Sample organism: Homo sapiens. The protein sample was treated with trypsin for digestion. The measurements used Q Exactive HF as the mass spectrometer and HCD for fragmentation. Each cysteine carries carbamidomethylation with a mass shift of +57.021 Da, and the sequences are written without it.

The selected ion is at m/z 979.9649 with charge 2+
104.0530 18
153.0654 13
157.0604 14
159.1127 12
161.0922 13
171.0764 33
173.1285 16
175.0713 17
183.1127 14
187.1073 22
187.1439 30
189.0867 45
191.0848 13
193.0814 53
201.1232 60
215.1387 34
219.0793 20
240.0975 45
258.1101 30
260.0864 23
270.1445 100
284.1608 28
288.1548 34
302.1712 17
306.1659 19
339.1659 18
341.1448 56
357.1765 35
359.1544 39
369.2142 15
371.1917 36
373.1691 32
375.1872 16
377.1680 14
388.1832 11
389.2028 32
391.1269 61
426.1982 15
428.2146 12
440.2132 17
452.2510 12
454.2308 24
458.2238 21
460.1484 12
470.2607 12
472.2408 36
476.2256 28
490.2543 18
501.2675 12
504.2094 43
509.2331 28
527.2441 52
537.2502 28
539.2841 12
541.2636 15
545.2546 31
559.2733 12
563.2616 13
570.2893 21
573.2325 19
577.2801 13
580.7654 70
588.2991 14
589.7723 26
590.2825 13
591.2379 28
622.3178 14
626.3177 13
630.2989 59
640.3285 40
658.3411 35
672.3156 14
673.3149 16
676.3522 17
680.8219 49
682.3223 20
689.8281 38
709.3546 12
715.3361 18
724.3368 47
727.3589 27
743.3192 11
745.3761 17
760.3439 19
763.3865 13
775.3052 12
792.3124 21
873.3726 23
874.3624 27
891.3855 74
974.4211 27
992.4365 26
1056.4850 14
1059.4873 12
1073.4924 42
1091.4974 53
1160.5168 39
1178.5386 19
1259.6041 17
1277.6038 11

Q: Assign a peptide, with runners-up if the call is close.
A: {"MSGDLSSNVTVSVTSSTISS": "confident, 99%"}

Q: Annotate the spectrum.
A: 193.0814 is y2 +SS | 306.1659 is y3 +I | 682.3223 is y7 | 219.0793 is b2 +MS | 391.1269 is b4 +GD | 504.2094 is b5 +L | 591.2379 is b6 +S | 792.3124 is b8 +SN | 891.3855 is b9 +V | 992.4365 is b10 +T | 1091.4974 is b11 +V | 1178.5386 is b12 +S | 1277.6038 is b13 +V | 175.0713 is y2-18 | 288.1548 is y3-18 | 389.2028 is y4-18 | 563.2616 is y6-18 | 763.3865 is y8-18 | 573.2325 is b6-18 | 873.3726 is b9-18 | 874.3624 is b9-17 | 974.4211 is b10-18 | 1073.4924 is b11-18 | 1160.5168 is b12-18 | 1259.6041 is b13-18 | 191.0848 is a2 | 260.0864 is internal-SGD | 284.1608 is internal-STI-18 | 302.1712 is internal-STI | 373.1691 is internal-SGDL | 375.1872 is internal-SVTS | 377.1680 is internal-TSST | 388.1832 is internal-SSNV | 104.0530 is imm M

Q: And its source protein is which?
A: Keratin, type II cytoskeletal 2 epidermal (KRT2, P35908), residues 491 to 510.